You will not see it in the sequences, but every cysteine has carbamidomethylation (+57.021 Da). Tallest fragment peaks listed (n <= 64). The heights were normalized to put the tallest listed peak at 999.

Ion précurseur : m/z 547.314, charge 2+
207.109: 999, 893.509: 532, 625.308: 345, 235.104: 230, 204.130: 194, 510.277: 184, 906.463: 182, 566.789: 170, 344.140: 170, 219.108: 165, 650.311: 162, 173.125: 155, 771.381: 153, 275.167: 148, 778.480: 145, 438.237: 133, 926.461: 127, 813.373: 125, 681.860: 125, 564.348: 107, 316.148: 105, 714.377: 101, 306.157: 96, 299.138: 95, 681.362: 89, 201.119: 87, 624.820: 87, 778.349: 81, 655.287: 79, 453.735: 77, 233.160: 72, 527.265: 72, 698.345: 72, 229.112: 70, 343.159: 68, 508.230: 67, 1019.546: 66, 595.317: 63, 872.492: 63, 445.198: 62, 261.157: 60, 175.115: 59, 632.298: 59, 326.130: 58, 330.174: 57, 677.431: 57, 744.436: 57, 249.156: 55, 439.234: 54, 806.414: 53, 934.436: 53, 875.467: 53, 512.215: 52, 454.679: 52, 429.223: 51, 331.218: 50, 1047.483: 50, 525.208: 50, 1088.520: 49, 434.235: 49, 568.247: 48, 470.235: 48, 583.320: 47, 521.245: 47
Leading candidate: TVDTLLYLR
P(correct): 0.90
Modifications: none
Calculated monoisotopic mass: 1092.6179 Da
Intensity explained: 14%
Bond coverage: 5 of 8
From protein: Major capsid protein (gp32, A9J7B7)
Position in protein: 87-95
Fragment annotation: 316.148 b3 | 434.235 y3-NH3 | 564.348 y4 | 677.431 y5 | 778.480 y6 | 806.414 b7 | 893.509 y7

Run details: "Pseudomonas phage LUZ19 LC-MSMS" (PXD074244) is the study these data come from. The sample was taken from Pseudomonas phage LUZ19. Proteins were cut into peptides with trypsin. MS/MS acquired on impact II.